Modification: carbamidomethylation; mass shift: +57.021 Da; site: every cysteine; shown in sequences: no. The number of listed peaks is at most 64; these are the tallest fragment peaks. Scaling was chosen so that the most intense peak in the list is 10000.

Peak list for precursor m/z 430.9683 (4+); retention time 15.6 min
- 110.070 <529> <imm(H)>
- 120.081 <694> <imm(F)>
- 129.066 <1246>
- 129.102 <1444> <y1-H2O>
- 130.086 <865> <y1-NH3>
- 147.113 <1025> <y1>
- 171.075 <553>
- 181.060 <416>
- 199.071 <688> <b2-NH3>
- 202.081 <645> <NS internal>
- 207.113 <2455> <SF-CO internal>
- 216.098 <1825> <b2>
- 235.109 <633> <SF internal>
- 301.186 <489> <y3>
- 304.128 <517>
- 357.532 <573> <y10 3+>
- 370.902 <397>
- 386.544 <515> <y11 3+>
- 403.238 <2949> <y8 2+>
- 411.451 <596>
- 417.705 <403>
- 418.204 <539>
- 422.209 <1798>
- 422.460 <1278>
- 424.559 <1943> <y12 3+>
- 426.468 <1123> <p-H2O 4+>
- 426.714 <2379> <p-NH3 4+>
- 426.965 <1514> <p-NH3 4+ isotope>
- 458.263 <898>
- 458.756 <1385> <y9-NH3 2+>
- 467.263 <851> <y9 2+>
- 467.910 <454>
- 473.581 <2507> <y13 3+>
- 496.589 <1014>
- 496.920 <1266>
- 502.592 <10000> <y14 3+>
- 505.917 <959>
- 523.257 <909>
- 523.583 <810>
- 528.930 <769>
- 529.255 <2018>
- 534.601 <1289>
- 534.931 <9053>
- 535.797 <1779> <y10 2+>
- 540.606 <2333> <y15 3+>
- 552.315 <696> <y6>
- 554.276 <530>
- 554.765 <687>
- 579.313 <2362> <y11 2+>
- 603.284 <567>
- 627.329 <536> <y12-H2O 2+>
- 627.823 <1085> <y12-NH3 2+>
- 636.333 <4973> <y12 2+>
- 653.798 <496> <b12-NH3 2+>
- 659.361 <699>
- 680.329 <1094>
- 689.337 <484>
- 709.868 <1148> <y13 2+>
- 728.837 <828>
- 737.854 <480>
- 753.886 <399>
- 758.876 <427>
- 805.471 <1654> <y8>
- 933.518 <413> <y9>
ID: TNSFNSHQPRPGPPGK
Reliability: confident
Competing matches: none
Mods: none
Theoretical neutral mass: 1719.8441 Da
Share of listed intensity explained: 62%
Bonds covered: 11 of 15

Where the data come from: Sample conditions: run type: standard. Fragmentation used: HCD. Sample: chemically synthesised peptides.